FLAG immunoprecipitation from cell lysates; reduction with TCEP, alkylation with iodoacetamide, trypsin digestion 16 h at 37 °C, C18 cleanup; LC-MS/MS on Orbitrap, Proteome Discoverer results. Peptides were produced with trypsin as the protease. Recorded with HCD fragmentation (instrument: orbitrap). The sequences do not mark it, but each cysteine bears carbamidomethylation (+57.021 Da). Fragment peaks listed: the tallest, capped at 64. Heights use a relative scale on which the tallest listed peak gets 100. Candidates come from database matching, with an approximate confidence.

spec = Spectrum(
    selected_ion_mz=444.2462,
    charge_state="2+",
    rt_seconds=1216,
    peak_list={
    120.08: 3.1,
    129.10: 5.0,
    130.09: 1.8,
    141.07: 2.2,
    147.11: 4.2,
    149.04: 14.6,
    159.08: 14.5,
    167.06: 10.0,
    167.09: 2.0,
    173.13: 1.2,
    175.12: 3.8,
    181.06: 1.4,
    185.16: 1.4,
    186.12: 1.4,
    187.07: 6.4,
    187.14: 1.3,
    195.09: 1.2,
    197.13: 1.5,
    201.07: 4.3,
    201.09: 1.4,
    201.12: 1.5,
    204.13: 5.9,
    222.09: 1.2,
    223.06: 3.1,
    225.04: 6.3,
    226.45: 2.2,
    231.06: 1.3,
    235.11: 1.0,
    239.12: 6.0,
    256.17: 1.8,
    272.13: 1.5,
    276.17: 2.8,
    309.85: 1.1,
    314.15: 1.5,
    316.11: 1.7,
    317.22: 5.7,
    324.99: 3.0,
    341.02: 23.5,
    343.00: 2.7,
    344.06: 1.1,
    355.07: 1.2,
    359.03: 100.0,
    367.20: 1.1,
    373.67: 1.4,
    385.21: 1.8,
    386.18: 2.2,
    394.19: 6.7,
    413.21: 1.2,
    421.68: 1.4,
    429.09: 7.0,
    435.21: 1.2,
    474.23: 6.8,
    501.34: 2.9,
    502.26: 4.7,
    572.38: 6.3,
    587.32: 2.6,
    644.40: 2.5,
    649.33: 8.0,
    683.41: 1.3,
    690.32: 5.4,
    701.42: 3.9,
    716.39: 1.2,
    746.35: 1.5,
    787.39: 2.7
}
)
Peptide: GEELAALGK
ID confidence: low, 45%
Alternative assignments: DAEAAIIGK [very low, 30%]
Observed mass: 886.478 Da
Fragment ions (top candidate): a_2 at 159.08, b_2 at 187.07, y_6 at 572.38, y_2 at 204.13, y_3 at 317.22, y_1-H2O at 129.10, y_1 at 147.11, y_7 at 701.42, y_1-NH3 at 130.09, b_3 at 316.11, y_2-H2O at 186.12, y_7-H2O at 683.41